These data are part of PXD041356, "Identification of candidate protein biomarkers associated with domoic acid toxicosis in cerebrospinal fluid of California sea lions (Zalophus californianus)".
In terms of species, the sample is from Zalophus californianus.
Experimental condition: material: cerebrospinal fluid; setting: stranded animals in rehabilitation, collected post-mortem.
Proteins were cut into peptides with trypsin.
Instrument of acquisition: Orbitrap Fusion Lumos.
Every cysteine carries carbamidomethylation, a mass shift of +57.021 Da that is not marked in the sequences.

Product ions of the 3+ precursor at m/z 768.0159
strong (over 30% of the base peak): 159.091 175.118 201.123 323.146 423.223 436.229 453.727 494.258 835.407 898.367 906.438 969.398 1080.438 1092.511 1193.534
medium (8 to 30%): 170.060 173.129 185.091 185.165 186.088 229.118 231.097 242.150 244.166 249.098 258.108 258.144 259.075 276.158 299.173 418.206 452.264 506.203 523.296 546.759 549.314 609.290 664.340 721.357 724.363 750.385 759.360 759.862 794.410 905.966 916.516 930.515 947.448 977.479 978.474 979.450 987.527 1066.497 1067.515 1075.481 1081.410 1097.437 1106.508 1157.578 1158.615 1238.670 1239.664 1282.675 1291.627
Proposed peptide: NAHILDGNAADLQAECDAFEK, probability 0.90
Modifications: only the fixed ones | Molecular formula: C96H148N28O36S | Precursor mass error: -3.2 ppm | Bond coverage: 17 of 20 | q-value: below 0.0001 | Taxon: Zalophus californianus | Neutral mass: 2301.026 Da
Assignments: 186.09 b2 | 201.12 internal-LD-CO | 229.12 internal-LD | 242.15 internal-LQ | 258.11 internal-AAD | 258.14 y2-H2O | 276.16 y2 | 323.15 b3 | 418.21 b8^2 | 423.22 y3 | 436.23 b4 | 453.73 b9^2 | 494.26 y4 | 546.76 b11^2 | 549.31 b5 | 609.29 y5 | 664.34 b6 | 721.36 b7 | 835.41 b8 | 898.37 y7 | 906.44 b9 | 969.40 y8 | 977.48 b10 | 1075.48 b11-NH3 | 1080.44 y9-NH3 | 1092.51 b11 | 1097.44 y9 | 1193.53 y10-NH3